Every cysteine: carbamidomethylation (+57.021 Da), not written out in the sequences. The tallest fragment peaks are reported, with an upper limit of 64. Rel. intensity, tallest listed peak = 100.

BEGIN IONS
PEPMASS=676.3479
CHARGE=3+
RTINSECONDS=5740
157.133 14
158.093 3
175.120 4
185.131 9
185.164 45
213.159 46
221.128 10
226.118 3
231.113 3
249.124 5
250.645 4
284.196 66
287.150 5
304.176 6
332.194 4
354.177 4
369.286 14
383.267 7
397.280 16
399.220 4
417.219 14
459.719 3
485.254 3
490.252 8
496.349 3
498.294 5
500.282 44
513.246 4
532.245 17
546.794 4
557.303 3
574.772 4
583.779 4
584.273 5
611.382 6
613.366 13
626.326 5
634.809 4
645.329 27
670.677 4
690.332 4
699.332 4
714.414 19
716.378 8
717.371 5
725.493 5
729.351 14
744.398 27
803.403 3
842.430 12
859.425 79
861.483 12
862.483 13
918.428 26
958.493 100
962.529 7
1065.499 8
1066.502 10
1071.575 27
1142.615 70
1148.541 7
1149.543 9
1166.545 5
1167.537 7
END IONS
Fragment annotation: 332.194 y3 +GQK, 500.282 y5 +PA, 250.645 y5++, 613.366 y6 +L, 714.414 y7 +T, 861.483 y8 +F, 962.529 y9 +T, 304.176 b2 +FR, 716.378 b6, 803.403 b7 +S, 918.428 b8 +D, 459.719 b8++, 1065.499 b9 +F, 1166.545 b10 +T, 583.779 b10++, 546.794 y10-NH3++, 287.150 b2-NH3, 1148.541 b10-H2O, 574.772 b10-H2O++, 226.118 internal-PAG, 354.177 internal-PAGQ, 1066.502 b9 M+1, 1149.543 b10-H2O M+1
Best candidate: FRPSLDSDFTFTLPAGQK (prob. 99%)
PTMs: none; Calculated monoisotopic mass: 2026.0160 Da; Error: +2.9 ppm; Share of listed intensity explained: 23%; Protein match: Transmembrane emp24 domain-containing protein 5 (Tmed5, G3HED4); Cleavage: one end was not made by the enzyme

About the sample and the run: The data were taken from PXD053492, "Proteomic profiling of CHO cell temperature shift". The sample was prepared from Cricetulus griseus. Conditions of this sample: strain: CHO-K1 (monoclonal antibody producing); material: cells; medium: SFM-II; treatment: 37 °C (no shift). The protease used was trypsin. How were the spectra acquired? On Orbitrap Eclipse, using HCD.